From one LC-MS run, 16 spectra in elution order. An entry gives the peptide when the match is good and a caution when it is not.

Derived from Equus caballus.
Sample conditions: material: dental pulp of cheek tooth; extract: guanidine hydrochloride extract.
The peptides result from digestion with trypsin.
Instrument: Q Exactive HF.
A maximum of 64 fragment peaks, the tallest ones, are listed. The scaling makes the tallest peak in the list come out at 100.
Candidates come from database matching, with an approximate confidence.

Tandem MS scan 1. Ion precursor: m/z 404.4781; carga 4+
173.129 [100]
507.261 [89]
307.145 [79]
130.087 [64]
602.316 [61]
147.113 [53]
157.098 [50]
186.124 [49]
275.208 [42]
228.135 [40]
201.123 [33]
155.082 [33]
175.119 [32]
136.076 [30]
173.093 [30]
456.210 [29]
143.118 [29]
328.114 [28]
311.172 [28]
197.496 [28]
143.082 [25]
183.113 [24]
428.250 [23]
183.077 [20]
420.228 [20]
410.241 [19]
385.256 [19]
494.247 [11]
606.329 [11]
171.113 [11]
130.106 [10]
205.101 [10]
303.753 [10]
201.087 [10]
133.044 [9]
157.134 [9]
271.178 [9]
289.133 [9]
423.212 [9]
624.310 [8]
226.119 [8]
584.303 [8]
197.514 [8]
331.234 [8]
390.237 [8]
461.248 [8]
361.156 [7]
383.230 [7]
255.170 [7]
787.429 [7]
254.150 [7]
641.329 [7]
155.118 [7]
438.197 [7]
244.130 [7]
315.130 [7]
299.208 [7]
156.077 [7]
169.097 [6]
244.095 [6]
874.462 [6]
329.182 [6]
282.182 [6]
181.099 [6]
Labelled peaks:
147.113  y1
275.208  y2
390.237  y3
602.316  y5
787.429  y7
874.462  y8
201.123  b2
428.250  b5
130.087  y1-NH3
244.130  y4-H2O^2
584.303  y5-H2O
183.113  b2-H2O
282.182  b3-H2O
410.241  b5-H2O
173.129  a2
228.135  int VAG
328.114  int PDD
456.210  int KPDD
Shortlist:
1. TVVAGVAAASGKPDDKK at M+1, probability 99%
Molecular formula: C69H120N20O24
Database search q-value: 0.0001
Protein: Calpastatin (CAST, A0A3Q2LD09)
Observed mass: 1613.883 Da (M+1 peak)

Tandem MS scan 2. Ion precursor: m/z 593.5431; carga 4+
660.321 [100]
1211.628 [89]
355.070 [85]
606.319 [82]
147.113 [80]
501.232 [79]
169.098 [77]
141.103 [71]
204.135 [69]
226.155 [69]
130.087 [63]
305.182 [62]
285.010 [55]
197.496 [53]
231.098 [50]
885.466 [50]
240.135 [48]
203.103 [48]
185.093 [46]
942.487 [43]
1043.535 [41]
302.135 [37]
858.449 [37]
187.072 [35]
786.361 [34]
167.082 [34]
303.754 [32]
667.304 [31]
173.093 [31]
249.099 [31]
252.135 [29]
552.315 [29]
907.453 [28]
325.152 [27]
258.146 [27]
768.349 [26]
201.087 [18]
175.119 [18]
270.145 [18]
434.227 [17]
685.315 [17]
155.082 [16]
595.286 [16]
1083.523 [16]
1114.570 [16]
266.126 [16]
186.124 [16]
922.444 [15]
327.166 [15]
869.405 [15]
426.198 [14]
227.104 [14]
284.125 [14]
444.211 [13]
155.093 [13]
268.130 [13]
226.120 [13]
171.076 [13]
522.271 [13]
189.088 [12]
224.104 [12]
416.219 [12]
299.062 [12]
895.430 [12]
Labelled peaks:
147.113  y1
204.135  y2
305.182  y3
434.227  y4
660.321  y6
885.466  y8
942.487  y9
1043.535  y10
522.271  y10^2
1114.570  y11
1211.628  y12
606.319  y12^2
258.146  b2
444.211  b4
501.232  b5
685.315  b7
786.361  b8
1083.523  b22^2
130.087  y1-NH3
186.124  y2-H2O
416.219  y4-H2O
240.135  b2-H2O
426.198  b4-H2O
667.304  b7-H2O
768.349  b8-H2O
869.405  b9-H2O
895.430  b19-NH3^2
141.103  int AP-CO
155.082  int GP
167.082  int PS-H2O
169.098  int AP
171.076  int ST-H2O
173.093  int AT
185.093  int PS
187.072  int EG
189.088  int ST
201.087  int EA
203.103  int TT
226.155  int PK
227.104  int PE
231.098  int TE
252.135  int PAT-H2O
270.145  int PAT
284.125  int EGP
302.135  int TEA
327.166  int PATG
552.315  int PATGPK
Shortlist:
1. KEGEGPSTTEAAPATGPKPEETGK at M+2, probability 99%
Molecular formula: C99H161N27O40
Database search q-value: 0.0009
Protein: Neuromodulin (GAP43, A0A5F5PTB2)
Observed mass: 2370.143 Da (M+2 peak)

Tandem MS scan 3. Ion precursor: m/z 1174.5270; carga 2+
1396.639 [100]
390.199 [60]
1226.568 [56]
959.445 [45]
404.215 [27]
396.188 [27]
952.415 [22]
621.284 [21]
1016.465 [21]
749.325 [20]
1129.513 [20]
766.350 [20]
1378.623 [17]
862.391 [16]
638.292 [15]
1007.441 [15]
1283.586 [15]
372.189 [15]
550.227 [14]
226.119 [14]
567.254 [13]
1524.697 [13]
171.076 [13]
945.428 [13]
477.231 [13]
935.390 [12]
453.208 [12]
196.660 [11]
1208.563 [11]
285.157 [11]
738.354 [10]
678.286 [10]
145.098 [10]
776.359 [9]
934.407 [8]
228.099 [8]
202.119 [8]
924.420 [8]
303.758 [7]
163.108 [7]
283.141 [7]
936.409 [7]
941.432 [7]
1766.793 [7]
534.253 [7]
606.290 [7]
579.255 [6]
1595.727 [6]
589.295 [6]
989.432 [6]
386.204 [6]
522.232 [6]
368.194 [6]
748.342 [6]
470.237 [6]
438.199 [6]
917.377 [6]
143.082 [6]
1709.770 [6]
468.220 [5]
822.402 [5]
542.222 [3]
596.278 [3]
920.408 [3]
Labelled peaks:
959.445  y11
1016.465  y12
1129.513  y13
1226.568  y14
1283.586  y15
1396.639  y16
1524.697  y18
1595.727  y19
1709.770  y20
1766.793  y21
952.415  b11
941.432  y11-H2O
1208.563  y14-H2O
1378.623  y16-H2O
934.407  b11-H2O
935.390  b11-NH3
924.420  a11
143.082  int P[Oxidation]G-CO
171.076  int P[Oxidation]G
226.119  int PQ
228.099  int P[Oxidation]GG
283.141  int GPQ
396.188  int P[Oxidation]GPQ
438.199  int P[Oxidation]GPP[Oxidation]G
453.208  int P[Oxidation]GPQG
468.220  int PQGNA
567.254  int P[Oxidation]GPQGN
Shortlist:
1. GEP[Oxidation]GPQGNAGAP[Oxidation]GPP[Oxidation]GP[Oxidation]P[Oxidation]GASGSP[Oxidation]GGK, probability 30%
Observed mass: 2347.039 Da

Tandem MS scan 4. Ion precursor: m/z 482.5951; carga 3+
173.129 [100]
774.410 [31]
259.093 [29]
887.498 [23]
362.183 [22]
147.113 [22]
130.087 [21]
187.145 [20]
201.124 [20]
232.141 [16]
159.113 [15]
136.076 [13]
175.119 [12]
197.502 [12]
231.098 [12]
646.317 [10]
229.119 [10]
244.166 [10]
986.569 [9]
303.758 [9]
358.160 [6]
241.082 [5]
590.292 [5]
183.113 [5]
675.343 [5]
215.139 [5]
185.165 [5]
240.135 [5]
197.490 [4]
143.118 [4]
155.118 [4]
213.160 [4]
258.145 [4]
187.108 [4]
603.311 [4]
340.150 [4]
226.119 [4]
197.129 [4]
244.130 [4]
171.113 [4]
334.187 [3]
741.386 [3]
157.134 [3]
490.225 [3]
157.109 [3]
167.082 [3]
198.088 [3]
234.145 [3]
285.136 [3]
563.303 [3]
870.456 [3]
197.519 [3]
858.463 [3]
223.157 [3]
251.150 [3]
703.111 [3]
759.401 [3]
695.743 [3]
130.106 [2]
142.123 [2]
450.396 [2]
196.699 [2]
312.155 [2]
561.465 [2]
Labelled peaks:
147.113  y1
675.343  y5
774.410  y6
887.498  y7
986.569  y8
201.124  b2
130.087  y1-NH3
258.145  y2-H2O
183.113  b2-H2O
312.155  b3-H2O
173.129  a2
185.165  int VI-CO
213.160  int VI
229.119  int VE
231.098  int EE-CO
241.082  int EE-H2O
259.093  int EE
340.150  int VEE-H2O
358.160  int VEE
Shortlist:
1. TVEEVIVERNEK at M+1, probability 99%
Molecular formula: C61H105N17O23
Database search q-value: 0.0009
Protein: Zona occludens protein 1 (TJP1, A0A3Q2HI47)
Observed mass: 1444.763 Da (M+1 peak)

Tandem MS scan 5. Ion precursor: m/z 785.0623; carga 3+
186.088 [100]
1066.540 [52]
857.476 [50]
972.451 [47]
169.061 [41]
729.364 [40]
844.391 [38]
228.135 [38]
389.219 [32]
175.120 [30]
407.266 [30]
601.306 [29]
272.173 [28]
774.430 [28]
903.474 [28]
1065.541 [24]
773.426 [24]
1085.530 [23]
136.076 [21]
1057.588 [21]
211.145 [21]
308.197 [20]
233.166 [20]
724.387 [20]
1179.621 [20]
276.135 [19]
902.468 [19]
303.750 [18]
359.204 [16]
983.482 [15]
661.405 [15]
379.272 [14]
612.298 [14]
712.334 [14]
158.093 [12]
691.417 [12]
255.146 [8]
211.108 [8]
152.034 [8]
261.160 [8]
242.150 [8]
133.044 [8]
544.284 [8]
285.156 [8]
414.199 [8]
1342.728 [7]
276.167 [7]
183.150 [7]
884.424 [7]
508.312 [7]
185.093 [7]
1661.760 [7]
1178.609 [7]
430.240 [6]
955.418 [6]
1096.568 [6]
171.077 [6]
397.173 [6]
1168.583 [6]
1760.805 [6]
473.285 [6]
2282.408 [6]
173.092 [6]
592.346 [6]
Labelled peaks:
175.120  y1
272.173  y2
359.204  y3
430.240  y4
544.284  y5
601.306  y6
729.364  y7
844.391  y8
972.451  y9
1085.530  y10
1661.760  y15
186.088  b2
285.156  b3
592.346  b6
691.417  b7
1168.583  b11
255.146  y2-NH3
712.334  y7-NH3
955.418  y9-NH3
169.061  b2-NH3
158.093  a2
183.150  int PL-CO
185.093  int SP
211.145  int PL
228.135  int QV
242.150  int IQ
308.197  int PPL
407.266  int VPPL
508.312  int PPLVT
133.044  imm C(cam)
Shortlist:
1. GQVPPLVTTDC[Carbamidomethyl]VIQDQGNASPR at M+1, probability 99%
Molecular formula: C98H162N30O35S
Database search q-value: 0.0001
Protein: SEC24 homolog D, COPII coat complex component (SEC24D, A0A5F5PRG7)
Observed mass: 2352.165 Da (M+1 peak)

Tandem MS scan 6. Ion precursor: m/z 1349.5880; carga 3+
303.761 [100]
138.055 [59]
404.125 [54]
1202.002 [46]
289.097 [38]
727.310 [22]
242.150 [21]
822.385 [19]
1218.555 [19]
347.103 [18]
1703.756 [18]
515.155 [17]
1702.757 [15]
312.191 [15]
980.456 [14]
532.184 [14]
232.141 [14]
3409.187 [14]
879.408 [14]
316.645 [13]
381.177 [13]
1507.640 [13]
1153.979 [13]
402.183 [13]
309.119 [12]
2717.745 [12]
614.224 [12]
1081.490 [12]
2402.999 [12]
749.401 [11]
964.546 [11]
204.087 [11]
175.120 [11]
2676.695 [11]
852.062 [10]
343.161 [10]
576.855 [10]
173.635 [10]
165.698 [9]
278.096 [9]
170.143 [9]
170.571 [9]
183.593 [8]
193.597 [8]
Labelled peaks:
175.120  y1
232.141  y2
822.385  y8
879.408  y9
980.456  y10
1081.490  y11
1218.555  y12
1702.757  y16
2402.999  y22
1202.002  y22^2
242.150  b2
402.183  b3
727.310  b6-NH3
312.191  int PIT
343.161  int QDV
347.103  int C[Carbamidomethyl]AD
381.177  int PPGE
404.125  int C[Carbamidomethyl]QD
532.184  int QC[Carbamidomethyl]QD
1703.756  y16 M+1
Shortlist:
1. IQC[Carbamidomethyl]QDVLEC[Carbamidomethyl]ADPITPPGEC[Carbamidomethyl]C[Carbamidomethyl]PVC[Carbamidomethyl]QHTTGGGNTNFGR at M+1, probability 85%
2. IQC[Carbamidomethyl]Q[Deamidated]DVLEC[Carbamidomethyl]ADPITPPGEC[Carbamidomethyl]C[Carbamidomethyl]PVC[Carbamidomethyl]QHTTGGGNTNFGR, probability 5%
Deamidation and a 13C precursor both add about 1 Da.
Molecular formula: C164H257N51O59S5
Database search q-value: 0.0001
Protein: Collagen type V alpha 2 chain (COL5A2, A0A9L0RVK7)
Observed mass: 4045.742 Da (M+1 peak)

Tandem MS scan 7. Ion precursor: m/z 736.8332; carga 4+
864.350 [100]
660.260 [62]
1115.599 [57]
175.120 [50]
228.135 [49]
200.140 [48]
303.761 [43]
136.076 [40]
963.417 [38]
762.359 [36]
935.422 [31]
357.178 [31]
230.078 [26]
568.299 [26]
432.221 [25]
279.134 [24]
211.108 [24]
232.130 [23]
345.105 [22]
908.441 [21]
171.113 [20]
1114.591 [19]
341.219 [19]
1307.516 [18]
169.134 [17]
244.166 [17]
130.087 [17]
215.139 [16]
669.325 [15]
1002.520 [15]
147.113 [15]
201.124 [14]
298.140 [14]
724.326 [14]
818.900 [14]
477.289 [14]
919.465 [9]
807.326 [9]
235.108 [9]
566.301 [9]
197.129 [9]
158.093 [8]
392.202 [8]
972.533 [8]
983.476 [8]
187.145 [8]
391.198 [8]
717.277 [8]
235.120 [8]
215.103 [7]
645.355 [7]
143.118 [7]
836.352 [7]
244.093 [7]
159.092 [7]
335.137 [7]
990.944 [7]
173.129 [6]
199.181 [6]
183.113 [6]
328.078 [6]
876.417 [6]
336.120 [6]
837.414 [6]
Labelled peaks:
175.120  y1
432.221  y4
724.326  y6
837.414  y7
908.441  y8
568.299  y10^2
669.325  y12^2
762.359  y14^2
818.900  y15^2
876.417  y16^2
990.944  y18^2
660.260  b6
807.326  b7
864.350  b8
963.417  b9
1307.516  b12
158.093  y1-NH3
836.352  a8
935.422  a9
345.105  int NDD
136.076  imm Y
Shortlist:
1. GDRSEDFGVNDDLADSDARALYEAGER at M+1, probability 99%
Molecular formula: C120H183N37O50
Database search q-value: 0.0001
Observed mass: 2943.304 Da (M+1 peak)

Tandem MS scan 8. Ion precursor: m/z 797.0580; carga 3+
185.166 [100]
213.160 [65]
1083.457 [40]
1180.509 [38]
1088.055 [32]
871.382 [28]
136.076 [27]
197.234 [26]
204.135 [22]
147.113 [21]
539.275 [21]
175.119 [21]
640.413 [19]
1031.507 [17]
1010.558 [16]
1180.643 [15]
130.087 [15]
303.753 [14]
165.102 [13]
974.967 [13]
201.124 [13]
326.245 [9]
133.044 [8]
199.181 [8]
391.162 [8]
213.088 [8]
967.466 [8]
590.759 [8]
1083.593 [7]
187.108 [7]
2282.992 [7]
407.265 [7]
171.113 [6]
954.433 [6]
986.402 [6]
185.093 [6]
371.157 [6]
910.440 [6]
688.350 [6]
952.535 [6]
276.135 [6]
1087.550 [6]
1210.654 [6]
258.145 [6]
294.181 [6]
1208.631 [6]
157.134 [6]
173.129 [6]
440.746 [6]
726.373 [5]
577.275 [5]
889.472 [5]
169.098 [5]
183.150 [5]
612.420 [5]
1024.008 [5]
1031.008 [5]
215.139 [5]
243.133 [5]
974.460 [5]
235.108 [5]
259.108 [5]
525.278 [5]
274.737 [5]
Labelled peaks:
175.119  y1
577.275  y4
871.382  y6
986.402  y7
1083.457  y8
1180.509  y9
590.759  y9^2
1208.631  b11
889.472  b8-H2O
539.275  b10-H2O^2
201.124  a2
258.145  a3
1180.643  a11
133.044  imm C(cam)
136.076  imm Y
Shortlist:
1. LDGNRLTHTSLPPDMYEC[Carbamidomethyl]LR at M+1, probability 90%
Molecular formula: C101H162N30O33S2
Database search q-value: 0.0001
Observed mass: 2388.152 Da (M+1 peak)

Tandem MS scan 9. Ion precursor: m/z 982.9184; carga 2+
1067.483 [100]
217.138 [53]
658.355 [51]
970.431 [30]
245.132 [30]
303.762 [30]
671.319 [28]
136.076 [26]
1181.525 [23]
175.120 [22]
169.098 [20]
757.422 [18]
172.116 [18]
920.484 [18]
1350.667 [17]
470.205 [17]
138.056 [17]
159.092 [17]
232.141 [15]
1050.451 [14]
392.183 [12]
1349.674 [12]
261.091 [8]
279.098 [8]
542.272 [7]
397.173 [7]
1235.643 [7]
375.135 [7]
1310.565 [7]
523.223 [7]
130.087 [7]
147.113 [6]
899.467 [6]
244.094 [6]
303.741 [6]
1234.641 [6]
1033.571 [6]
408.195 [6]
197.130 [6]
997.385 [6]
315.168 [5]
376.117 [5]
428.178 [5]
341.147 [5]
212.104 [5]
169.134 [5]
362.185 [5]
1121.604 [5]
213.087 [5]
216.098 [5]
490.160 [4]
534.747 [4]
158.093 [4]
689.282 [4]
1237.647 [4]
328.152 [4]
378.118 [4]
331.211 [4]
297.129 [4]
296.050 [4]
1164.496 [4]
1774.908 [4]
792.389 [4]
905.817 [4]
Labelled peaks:
175.120  y1
232.141  y2
542.272  y4
671.319  y5
970.431  y8
1067.483  y9
1181.525  y10
1310.565  y11
245.132  b2
408.195  b3
523.223  b4
158.093  y1-NH3
362.185  y3-NH3
1050.451  y9-NH3
1164.496  y10-NH3
217.138  a2
212.104  int NP
216.098  int EN-CO
244.094  int EN
261.091  int ME
279.098  int YD
341.147  int ENP
375.135  int MEN
376.117  int DME
392.183  int LYD
397.173  int PPSD
490.160  int DMEN
689.282  int PPSDEY
136.076  imm Y
Shortlist:
1. MLYDMENPPSDEYFGR at M+1, probability 99%
Molecular formula: C86H122N20O29S2
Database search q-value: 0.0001
Protein: LIM domain containing preferred translocation partner in lipoma (LPP, F7CTC3)
Observed mass: 1963.822 Da (M+1 peak)

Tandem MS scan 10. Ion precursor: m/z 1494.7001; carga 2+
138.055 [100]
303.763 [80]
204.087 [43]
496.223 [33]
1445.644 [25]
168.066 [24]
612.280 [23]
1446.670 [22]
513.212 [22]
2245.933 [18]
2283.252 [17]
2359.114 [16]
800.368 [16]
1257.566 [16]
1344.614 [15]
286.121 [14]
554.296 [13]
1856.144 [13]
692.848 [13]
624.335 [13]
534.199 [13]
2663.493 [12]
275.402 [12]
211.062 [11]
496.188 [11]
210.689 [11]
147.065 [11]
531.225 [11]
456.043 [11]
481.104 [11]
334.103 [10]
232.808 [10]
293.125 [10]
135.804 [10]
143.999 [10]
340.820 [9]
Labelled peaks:
624.335  y5
1257.566  y11
1344.614  y12
1445.644  y13
286.121  b3
531.225  b6
513.212  b6-H2O
612.280  b7-H2O
Shortlist:
1. MGPSSAVPGDSMQLAITSGNEEGFFTTQK at M+1, probability 60%
Observed mass: 2987.386 Da (M+1 peak)

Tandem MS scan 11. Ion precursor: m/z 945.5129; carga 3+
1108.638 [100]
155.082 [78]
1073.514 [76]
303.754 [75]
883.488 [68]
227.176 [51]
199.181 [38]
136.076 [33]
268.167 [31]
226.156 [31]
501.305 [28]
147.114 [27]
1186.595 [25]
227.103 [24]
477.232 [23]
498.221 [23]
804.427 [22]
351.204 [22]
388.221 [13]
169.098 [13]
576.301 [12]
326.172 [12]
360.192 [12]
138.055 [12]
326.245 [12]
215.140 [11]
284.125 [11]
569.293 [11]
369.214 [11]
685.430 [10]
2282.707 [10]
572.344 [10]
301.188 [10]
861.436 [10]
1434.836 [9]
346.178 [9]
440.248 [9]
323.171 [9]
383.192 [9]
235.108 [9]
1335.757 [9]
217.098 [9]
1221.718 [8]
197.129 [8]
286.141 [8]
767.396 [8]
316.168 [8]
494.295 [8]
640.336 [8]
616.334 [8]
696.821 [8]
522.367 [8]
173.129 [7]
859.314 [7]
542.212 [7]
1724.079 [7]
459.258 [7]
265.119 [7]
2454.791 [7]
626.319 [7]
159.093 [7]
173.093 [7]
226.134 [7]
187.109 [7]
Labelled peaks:
147.114  y1
301.188  y3
388.221  y4
501.305  y5
616.334  y6
883.488  y9
1108.638  y11
1221.718  y12
1335.757  y13
1434.836  y14
235.108  b2
226.156  y2-H2O
217.098  b2-H2O
316.168  b3-H2O
268.167  int PGL
284.125  int EGP
286.141  int AVD
326.172  int PEV
369.214  int PGLT
383.192  int GPEV
440.248  int PGLTA
569.293  int PGLTAE
Shortlist:
1. FSVPGLTAEGPEVDVNLPKPAVDISGPK at M+1, probability 90%
Molecular formula: C128H205N31O41
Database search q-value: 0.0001
Protein: AHNAK nucleoprotein (AHNAK, A0A3Q2HJF2)
Observed mass: 2833.517 Da (M+1 peak)

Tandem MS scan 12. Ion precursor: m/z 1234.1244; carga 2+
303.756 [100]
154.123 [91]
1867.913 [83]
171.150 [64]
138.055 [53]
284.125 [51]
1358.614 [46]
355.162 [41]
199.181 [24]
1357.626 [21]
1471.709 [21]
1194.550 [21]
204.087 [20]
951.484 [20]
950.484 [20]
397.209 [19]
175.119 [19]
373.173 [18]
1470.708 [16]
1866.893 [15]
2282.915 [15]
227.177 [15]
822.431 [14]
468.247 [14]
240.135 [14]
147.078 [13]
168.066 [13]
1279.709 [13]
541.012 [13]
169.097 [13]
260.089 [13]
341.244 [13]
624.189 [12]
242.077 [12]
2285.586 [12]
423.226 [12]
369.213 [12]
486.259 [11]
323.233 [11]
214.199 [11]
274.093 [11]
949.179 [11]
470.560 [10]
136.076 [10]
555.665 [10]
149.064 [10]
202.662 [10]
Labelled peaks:
175.119  y1
822.431  y6
950.484  y7
1194.550  y9
1357.626  y10
1470.708  y11
1866.893  y15
227.177  b2
486.259  b5
468.247  b5-H2O
199.181  a2
136.076  imm Y
951.484  y7 M+1
1471.709  y11 M+1
Shortlist:
1. ILDGSLPADILYEDQQC[Carbamidomethyl]LVFR at M+2, probability 80%
2. ILDGSLPADILYEDQ[Deamidated]QC[Carbamidomethyl]LVFR at M+1, probability 10%
Deamidation and a 13C precursor both add about 1 Da.
Protein: Histidine triad nucleotide binding protein 2 (HINT2, A0A9L0R5T6)
Observed mass: 2466.234 Da (M+2 peak)

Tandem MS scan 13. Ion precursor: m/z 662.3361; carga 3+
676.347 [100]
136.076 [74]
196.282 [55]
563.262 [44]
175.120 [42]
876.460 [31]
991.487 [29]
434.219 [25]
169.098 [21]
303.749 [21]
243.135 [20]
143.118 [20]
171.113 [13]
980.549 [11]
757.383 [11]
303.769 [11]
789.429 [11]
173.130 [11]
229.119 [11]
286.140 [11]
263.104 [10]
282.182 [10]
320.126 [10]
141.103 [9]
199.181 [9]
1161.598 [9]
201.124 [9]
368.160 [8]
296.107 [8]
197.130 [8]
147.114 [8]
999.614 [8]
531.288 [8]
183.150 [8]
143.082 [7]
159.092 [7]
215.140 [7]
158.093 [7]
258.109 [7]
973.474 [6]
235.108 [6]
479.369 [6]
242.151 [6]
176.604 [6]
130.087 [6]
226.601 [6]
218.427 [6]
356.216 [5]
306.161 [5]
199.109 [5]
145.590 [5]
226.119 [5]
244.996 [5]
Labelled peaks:
175.120  y1
306.161  y2
434.219  y3
563.262  y4
676.347  y5
789.429  y6
876.460  y7
991.487  y8
1161.598  y10
143.082  b2
242.151  b3
158.093  y1-NH3
973.474  y8-H2O
143.118  int AV-CO
171.113  int AV
173.130  int SI-CO
201.124  int SI
215.140  int LE-CO
229.119  int ID
235.108  int DF-CO
243.135  int LE
258.109  int EQ
263.104  int DF
286.140  int AVD
320.126  int DFG
356.216  int ILE
368.160  int FGY
136.076  imm Y
Shortlist:
1. AAVDFGYVGIDSILEQMR at M+1, probability 99%
Molecular formula: C88H138N22O28S
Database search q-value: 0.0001
Protein: Septin 9 (SEPTIN9, A0A3Q2I0C5)
Observed mass: 1983.986 Da (M+1 peak)

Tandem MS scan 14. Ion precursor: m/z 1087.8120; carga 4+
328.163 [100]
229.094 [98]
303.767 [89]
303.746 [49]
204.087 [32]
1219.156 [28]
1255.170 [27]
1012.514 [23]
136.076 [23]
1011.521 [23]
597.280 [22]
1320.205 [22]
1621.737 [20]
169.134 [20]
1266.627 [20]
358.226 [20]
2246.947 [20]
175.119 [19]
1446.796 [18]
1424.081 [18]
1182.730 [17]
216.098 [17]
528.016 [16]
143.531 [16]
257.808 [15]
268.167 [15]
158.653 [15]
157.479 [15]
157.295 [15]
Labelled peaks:
175.119  y1
1255.170  y23^2
229.094  b2
328.163  b3
1011.521  b9
268.167  int PVA
136.076  imm Y
Shortlist:
1. NNVVNVNKEPVAEADIMATN[Deamidated]GVVYAINTVLQPPANRPQER at M+2, probability 20%
2. NNVVNVN[Deamidated]KEPVAEADIMATNGVVYAINTVLQPPANRPQER at M+2, probability 15%
3. NNVVN[Deamidated]VNKEPVAEADIMATNGVVYAINTVLQPPANRPQER at M+2, probability 10%
Observed mass: 4347.219 Da (M+2 peak)

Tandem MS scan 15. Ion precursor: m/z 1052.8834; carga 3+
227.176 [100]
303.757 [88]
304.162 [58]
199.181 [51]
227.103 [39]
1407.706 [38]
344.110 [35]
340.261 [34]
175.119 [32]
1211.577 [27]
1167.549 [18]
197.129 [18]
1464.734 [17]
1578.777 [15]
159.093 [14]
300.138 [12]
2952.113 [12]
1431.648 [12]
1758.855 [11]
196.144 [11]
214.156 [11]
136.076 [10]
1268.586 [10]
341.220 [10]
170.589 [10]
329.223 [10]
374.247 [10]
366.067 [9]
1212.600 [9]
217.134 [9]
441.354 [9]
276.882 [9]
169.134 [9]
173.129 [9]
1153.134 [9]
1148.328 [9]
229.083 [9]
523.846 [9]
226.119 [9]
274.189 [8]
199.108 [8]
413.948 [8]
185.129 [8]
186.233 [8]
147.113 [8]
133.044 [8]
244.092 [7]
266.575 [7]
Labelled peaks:
175.119  y1
1167.549  y9
1268.586  y10
1431.648  y11
227.176  b2
340.261  b3
199.181  a2
374.247  int LLF
136.076  imm Y
Shortlist:
1. LLLFPFLSPQKDPEVYTDPEVFQYNR at M+1, probability 60%
Observed mass: 3155.628 Da (M+1 peak)

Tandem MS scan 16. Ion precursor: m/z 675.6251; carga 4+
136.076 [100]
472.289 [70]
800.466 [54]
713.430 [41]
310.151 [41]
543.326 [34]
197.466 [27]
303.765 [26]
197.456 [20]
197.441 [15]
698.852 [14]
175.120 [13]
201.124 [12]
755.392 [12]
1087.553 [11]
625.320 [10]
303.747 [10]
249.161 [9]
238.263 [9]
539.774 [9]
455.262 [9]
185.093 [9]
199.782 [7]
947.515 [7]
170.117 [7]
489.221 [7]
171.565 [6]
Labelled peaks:
175.120  y1
472.289  y4
543.326  y5
713.430  y7
800.466  y8
310.151  b3
625.320  b12^2
698.852  b13^2
755.392  b14^2
455.262  y4-NH3
185.093  int PS
201.124  int IS
136.076  imm Y
Shortlist:
1. TAHISGLRPSNDFIIYLSGLAPSIR at M+1, probability 90%
Molecular formula: C122H196N34O35
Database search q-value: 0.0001
Protein: Tenascin (TNC, A0A3Q2HD92)
Observed mass: 2698.471 Da (M+1 peak)